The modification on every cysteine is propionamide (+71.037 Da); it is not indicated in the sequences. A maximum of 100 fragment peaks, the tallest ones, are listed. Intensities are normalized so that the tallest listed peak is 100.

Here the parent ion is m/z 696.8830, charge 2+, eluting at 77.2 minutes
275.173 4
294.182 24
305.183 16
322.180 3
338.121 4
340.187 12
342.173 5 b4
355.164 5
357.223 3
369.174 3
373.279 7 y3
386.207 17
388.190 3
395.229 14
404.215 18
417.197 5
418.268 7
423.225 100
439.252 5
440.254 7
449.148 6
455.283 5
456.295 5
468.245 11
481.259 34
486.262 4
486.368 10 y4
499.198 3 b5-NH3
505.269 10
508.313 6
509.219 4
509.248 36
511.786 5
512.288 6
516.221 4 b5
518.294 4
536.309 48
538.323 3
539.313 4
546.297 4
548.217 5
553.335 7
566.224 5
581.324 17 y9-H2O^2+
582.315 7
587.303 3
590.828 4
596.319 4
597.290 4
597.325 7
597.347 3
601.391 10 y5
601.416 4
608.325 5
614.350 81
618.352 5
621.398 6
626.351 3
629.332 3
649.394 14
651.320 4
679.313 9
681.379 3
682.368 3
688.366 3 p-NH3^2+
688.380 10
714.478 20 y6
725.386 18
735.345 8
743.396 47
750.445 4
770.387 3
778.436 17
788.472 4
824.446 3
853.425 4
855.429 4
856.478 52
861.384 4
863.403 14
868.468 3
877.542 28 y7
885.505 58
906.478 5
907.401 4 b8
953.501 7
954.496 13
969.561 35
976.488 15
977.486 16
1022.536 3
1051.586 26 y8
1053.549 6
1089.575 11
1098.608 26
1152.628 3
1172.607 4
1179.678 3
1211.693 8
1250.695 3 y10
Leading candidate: AAAQCYIDLIIK (confidence 90%)
Elemental formula: C63H105N15O18S; Backbone bonds with an ion: 7 of 11; Source protein: Coatomer subunit beta (COPB1, P53618); Protein positions: 280-291; Taxon: Homo sapiens

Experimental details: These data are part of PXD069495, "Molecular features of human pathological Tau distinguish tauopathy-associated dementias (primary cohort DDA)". The biological material was derived from Homo sapiens. Digestion protease: trypsin. Measurements were performed with timsTOF Pro as the instrument.